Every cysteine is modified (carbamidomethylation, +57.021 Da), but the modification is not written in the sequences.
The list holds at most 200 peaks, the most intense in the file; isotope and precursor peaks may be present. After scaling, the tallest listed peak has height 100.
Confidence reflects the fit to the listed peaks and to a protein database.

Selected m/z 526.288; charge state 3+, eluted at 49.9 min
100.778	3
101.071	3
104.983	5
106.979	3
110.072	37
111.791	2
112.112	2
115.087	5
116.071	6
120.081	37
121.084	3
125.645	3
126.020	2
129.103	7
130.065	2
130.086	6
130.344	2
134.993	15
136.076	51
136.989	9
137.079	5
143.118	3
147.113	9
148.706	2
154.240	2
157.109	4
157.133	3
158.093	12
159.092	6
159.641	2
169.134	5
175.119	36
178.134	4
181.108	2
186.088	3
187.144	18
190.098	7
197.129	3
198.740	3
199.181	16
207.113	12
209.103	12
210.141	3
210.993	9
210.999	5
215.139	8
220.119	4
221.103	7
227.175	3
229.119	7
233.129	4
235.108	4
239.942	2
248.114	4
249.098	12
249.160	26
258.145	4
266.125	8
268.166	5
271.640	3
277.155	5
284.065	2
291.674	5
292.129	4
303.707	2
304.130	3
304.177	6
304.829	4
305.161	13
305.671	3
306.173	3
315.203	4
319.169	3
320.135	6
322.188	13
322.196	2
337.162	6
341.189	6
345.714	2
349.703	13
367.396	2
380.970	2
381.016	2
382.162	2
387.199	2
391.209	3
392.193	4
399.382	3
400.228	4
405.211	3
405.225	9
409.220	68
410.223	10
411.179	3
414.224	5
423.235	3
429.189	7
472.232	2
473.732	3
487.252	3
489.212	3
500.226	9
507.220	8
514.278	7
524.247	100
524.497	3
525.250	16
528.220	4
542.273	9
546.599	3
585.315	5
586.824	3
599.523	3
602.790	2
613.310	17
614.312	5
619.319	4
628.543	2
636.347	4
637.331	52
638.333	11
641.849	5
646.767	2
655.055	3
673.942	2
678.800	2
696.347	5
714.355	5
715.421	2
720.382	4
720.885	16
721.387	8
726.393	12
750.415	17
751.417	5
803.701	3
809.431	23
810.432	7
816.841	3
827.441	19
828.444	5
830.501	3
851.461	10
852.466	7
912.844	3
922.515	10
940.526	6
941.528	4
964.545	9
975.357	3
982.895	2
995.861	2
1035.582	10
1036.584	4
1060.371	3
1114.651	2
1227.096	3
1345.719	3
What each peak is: 175.119 y1 +R | 322.188 y2 +F | 409.220 y3 +S | 524.247 y4 +D | 637.331 y5 +I | 319.169 y5^2+ | 750.415 y6 +L | 851.461 y7 +T | 964.545 y8 +L | 1035.582 y9 +A | 586.824 y10^2+ +H | 277.155 b2 +LY | 405.211 b3 +Q | 542.273 b4 +H | 271.640 b4^2+ | 613.310 b5 +A | 726.393 b6 +L | 827.441 b7 +T | 414.224 b7^2+ | 940.526 b8 +L | 157.109 y1-H2O | 158.093 y1-NH3 | 304.177 y2-H2O | 305.161 y2-NH3 | 391.209 y3-H2O | 392.193 y3-NH3 | 507.220 y4-NH3 | 619.319 y5-H2O | 641.849 y11-H2O^2+ | 387.199 b3-H2O | 809.431 b7-H2O | 922.515 b8-H2O | 249.160 a2 | 514.278 a4 | 585.315 a5 | 181.108 internal-HA-CO | 187.144 internal-LT-CO | 197.129 internal-LT-H2O | 199.181 internal-LI-CO | 207.113 internal-SF-CO | 209.103 internal-HA | 215.139 internal-LT | 227.175 internal-LI | 229.119 internal-ID | 235.108 internal-SF | 266.125 internal-QH | 292.129 internal-YQ | 337.162 internal-QHA | 423.235 internal-HALT | 429.189 internal-YQH | 500.226 internal-YQHA | 101.071 immonium Q | 110.072 immonium H | 120.081 immonium F | 136.076 immonium Y | 121.084 immonium F iso1 | 137.079 immonium Y iso1 | 410.223 y3 iso1 | 525.250 y4 iso1 | 614.312 b5 iso1 | 638.333 y5 iso1 | 751.417 y6 iso1 | 810.432 b7-H2O iso1 | 828.444 b7 iso1 | 852.466 y7 iso1 | 941.528 b8 iso1 | 1036.584 y9 iso1
Leading candidate: LYQHALTLIDSFR
Estimated confidence: very strong, 99%
Modified residues: none | Calculated mass: 1575.8409 Da | Matched intensity: 70% | Bond coverage: 11 of 12 | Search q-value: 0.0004 | Residues the ladder does not order: L1-Y2

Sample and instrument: The sample was digested using trypsin. Tandem mass spectra were obtained on Q Exactive.